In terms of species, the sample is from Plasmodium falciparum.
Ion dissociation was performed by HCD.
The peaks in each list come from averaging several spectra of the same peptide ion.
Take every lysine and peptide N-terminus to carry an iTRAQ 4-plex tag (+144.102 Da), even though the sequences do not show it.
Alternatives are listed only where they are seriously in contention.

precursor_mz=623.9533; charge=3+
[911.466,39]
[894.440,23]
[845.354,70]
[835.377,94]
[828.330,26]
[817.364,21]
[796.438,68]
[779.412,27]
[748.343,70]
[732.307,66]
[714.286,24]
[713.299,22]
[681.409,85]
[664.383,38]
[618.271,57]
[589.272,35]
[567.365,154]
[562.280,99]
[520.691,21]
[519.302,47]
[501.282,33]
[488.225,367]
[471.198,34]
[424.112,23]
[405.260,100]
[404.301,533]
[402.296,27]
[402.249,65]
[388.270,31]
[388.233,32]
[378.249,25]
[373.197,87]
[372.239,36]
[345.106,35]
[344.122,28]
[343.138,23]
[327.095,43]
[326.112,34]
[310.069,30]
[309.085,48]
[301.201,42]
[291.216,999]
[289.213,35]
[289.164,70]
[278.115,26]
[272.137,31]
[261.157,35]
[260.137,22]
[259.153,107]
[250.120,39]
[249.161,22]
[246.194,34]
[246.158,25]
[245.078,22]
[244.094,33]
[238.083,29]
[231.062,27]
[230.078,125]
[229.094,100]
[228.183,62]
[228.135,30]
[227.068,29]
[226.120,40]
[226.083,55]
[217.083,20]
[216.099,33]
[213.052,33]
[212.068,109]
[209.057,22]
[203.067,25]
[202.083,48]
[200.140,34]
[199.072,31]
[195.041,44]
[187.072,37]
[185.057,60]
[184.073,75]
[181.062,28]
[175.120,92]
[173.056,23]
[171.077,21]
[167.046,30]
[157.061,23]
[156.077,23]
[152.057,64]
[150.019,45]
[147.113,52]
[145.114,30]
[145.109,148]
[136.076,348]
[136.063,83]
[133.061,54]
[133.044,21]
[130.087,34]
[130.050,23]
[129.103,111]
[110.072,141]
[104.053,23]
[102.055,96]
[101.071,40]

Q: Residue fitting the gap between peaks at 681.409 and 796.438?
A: The gap amounts to 115.029; the matching residue is aspartate (D) at residue mass 115.027.

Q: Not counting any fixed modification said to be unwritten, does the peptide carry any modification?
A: The answer is no.

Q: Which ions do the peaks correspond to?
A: 291.216 is y1+ +K | 404.301 is y2+ +I | 567.365 is y3+ +Y | 681.409 is y4+ +N | 796.438 is y5+ +D | 911.466 is y6+ +D | 259.153 is b1+ +N | 373.197 is b2+ +N | 488.225 is b3+ +D | 845.354 is b6+ +ENN | 664.383 is y4-NH3+ | 779.412 is y5-NH3+ | 894.440 is y6-NH3+ | 471.198 is b3-NH3+ | 713.299 is b5-H2O+ | 714.286 is b5-NH3+ | 828.330 is b6-NH3+ | 817.364 is a6+ | 202.083 is internal-ND-CO | 203.067 is internal-DD-CO | 216.099 is internal-EN-CO | 217.083 is internal-DE-CO | 226.083 is internal-EN-H2O | 227.068 is internal-DE-H2O | 229.094 is internal-NN | 230.078 is internal-ND | 231.062 is internal-DD | 244.094 is internal-EN | 245.078 is internal-DE | 250.120 is internal-NY-CO | 278.115 is internal-NY | 343.138 is internal-NNN | 344.122 is internal-NND | 345.106 is internal-NDD | 102.055 is imm(E) | 136.076 is imm(Y) | 145.109 is intact tag

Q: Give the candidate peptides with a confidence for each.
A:
  NNDENNNDDNYIK (confidence 99%)

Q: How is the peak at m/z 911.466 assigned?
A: The signal at m/z 911.466 is annotated y6+: the last 6 residues (DDNYIK), charge 1+.

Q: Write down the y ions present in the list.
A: y1, y2, y3, y4, y5 and y6.